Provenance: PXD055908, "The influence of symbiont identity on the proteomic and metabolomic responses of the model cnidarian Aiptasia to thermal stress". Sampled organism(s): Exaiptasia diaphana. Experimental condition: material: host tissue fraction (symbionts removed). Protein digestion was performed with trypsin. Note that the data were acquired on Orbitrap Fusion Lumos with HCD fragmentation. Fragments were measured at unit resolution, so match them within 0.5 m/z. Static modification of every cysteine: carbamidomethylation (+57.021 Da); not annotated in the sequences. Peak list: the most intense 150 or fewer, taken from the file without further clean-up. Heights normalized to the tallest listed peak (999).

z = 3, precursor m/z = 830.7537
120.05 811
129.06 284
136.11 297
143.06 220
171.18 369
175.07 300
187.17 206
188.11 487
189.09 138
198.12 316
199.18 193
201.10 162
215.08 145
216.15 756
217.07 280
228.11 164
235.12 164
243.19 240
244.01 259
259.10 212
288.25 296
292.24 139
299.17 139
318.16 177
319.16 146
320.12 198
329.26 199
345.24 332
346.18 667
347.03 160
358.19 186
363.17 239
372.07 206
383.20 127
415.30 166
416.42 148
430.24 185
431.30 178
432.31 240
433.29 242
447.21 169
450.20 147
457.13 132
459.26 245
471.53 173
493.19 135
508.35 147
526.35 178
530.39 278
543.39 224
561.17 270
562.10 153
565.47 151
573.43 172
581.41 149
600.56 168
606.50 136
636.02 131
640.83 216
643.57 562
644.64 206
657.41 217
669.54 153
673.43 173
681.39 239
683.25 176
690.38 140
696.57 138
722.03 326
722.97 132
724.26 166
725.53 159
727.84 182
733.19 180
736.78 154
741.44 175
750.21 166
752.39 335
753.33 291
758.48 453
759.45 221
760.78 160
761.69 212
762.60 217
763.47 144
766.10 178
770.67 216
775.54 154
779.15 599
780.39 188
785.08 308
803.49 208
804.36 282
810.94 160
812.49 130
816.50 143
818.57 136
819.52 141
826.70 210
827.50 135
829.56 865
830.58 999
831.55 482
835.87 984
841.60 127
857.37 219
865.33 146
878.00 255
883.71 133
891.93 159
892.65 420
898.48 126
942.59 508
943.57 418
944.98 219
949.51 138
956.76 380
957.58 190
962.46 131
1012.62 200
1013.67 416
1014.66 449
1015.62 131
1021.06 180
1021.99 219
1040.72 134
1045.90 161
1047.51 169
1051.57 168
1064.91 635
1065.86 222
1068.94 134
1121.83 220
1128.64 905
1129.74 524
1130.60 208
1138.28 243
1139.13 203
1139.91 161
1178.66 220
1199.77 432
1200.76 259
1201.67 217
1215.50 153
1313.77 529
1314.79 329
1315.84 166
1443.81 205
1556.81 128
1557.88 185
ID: NTFSEEILNENADAIADLNKLR, near certain, 99%
Chemical formula: C106H172N30O39
Matched intensity: 38%
Bonds covered: 17 of 21
From protein: BRO1 domain-containing protein (A0A913YFW3)
Protein positions: 27-48
Organism: Exaiptasia diaphana
Peak assignments: [(120.05, "imm(F)"), (175.07, "y1+"), (188.11, "a2+"), (198.12, "b2-H2O+"), (216.15, "b2+"), (288.25, "y2+"), (345.24, "b3-H2O+"), (346.18, "b3-NH3+"), (363.17, "b3+"), (450.20, "b4+"), (530.39, "y4+"), (600.56, "y11++"), (643.57, "y5+"), (644.64, "y5+ 13C"), (657.41, "y12++"), (722.03, "y13++"), (741.44, "y6-NH3+"), (758.48, "y6+"), (759.45, "y6+ 13C"), (779.15, "y14++"), (804.36, "b7-NH3+"), (812.49, "y7-NH3+"), (835.87, "y15++"), (942.59, "y8+"), (956.76, "y17++"), (1013.67, "y9+"), (1021.06, "y18++"), (1064.91, "y19++"), (1128.64, "y10+"), (1129.74, "y10+ 13C"), (1138.28, "y20++"), (1199.77, "y11+"), (1200.76, "y11+ 13C"), (1313.77, "y12+"), (1314.79, "y12+ 13C"), (1556.81, "y14+")]